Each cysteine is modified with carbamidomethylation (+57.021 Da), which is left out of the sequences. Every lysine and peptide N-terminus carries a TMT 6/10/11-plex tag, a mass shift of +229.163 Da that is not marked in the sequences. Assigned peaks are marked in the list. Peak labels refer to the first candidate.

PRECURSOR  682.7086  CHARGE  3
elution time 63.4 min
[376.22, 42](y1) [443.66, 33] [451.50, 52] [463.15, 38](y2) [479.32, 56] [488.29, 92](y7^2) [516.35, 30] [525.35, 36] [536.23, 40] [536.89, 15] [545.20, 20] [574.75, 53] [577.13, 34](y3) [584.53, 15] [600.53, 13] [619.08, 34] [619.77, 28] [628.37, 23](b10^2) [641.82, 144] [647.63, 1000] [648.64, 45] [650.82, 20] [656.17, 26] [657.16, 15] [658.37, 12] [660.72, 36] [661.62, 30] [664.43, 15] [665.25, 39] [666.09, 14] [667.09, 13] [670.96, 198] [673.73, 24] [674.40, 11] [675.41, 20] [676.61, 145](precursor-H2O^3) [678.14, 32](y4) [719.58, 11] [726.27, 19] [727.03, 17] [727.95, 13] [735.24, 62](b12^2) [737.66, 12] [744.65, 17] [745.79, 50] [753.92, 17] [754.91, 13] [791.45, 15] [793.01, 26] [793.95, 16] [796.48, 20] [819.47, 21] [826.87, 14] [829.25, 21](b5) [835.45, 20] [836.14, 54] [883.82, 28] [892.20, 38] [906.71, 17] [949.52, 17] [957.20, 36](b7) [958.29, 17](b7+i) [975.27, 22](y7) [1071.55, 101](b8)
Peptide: DLEELGANPSLTNSK
Probability correct: 0.99
Modifications: only the fixed ones; Matched intensity: 21%; Backbone bonds with an ion: 8 of 14; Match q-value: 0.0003; Protein match: Dual E2 ubiquitin-conjugating enzyme/E3 ubiquitin-protein ligase BIRC6 (Birc6, O88738); Residues: 537-551; Protein's organism: Mus musculus; Order not shown by the fragments: D1-L5, G6-A7, P9-S10

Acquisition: The sample was taken from Mus musculus. Digestion of the proteins employed trypsin. Frag. method: CID. Fragment m/z values are accurate only to about 0.5.